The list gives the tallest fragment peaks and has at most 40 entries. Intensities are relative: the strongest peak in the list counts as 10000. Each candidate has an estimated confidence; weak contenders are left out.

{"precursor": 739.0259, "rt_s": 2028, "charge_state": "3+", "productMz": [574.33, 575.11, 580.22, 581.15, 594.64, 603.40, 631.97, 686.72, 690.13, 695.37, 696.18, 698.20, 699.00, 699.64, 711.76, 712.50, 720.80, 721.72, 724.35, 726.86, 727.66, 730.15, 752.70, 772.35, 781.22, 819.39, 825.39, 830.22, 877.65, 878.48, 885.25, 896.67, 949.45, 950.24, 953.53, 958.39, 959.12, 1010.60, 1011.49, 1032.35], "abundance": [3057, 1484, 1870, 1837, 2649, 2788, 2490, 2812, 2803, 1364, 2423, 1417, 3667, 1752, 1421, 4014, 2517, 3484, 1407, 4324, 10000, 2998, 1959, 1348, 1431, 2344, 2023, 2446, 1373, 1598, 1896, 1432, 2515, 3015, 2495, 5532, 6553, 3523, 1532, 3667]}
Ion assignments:
y(6): 712.50
y(7): 825.39
y(8): 896.67
y(10): 1010.60
y(11)²⁺: 574.33
y(13)²⁺: 699.00
y(15)²⁺: 830.22
b(7): 819.39
b(10)²⁺: 603.40
b(13)²⁺: 696.18
b(14)²⁺: 752.70
b(15)²⁺: 781.22
b(18)²⁺: 958.39
b(19)²⁺: 1032.35
y(6)-NH3: 695.37
y(8)-H2O: 878.48
y(12)²⁺ or b(11)²⁺: 631.97
y(9) or b(8): 953.53
y(10) 13C: 1011.49
Suggested sequence: ASFNHFDK[Label:13C(6)]DHGGALGPEEFK[Label:13C(6)]
Estimated confidence: high
Chemical formula: C87[13C]12H139N27O31; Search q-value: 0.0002; Organism: Mus musculus; Measured neutral mass: 2214.056 Da; Order not shown by the fragments: A1-H5, F6-D7, K8-D9, P16-E18

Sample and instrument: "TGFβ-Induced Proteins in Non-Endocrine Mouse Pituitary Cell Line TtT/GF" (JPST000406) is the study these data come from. The biological source of the sample is Mus musculus. Sample conditions: strain: TtT/GF; material: cultured cells; silac mix: vehicle (light) and TGFβ (heavy); fraction: fraction 9. Enzymatic digestion was performed using trypsin. Instrument of acquisition: LTQ Orbitrap. Fragments were measured at unit resolution, so match them within 0.5 m/z.